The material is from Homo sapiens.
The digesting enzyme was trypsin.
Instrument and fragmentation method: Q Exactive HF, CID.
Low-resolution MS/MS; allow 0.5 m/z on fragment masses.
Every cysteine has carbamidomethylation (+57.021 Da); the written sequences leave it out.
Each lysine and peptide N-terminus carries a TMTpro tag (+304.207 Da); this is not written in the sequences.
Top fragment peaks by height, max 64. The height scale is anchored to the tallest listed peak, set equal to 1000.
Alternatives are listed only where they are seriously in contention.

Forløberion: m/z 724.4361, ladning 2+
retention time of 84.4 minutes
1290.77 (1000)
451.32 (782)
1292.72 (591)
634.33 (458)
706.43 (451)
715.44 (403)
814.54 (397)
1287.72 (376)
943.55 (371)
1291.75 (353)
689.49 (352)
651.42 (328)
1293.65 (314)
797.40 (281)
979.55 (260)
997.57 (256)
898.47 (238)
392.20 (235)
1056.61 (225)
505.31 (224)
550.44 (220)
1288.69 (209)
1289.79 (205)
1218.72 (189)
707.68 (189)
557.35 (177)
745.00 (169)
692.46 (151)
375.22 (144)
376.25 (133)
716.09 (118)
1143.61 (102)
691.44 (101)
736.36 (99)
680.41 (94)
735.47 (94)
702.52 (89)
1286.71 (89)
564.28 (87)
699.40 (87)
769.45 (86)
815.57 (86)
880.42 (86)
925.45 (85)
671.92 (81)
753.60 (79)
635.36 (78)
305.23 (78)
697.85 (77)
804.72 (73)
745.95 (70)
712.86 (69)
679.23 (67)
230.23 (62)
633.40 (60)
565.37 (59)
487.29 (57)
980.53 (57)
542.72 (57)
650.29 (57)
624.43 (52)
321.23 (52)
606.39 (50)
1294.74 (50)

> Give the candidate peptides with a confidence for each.
* SIEYTVK 99%

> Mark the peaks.
392.20,b1
451.32,y1
487.29,b2-H2O
505.31,b2
550.44,y2
606.39,a3
633.40,y3-H2O
634.33,b3
635.36,b3 13C
651.42,y3
715.44,parent-H2O++
769.45,a4
797.40,b4
814.54,y4
815.57,y4 13C
880.42,b5-H2O
898.47,b5
925.45,y5-H2O
943.55,y5
979.55,b6-H2O
997.57,b6
1056.61,y6

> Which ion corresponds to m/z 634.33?
The ion at m/z 634.33 is b3, corresponding to the first 3 residues (SIE), charge 1+.

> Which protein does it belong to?
Shugoshin 2 (SGO2, Q562F6), residues 734 to 740.

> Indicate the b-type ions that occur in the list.
b1, b2, b3, b4, b5 and b6.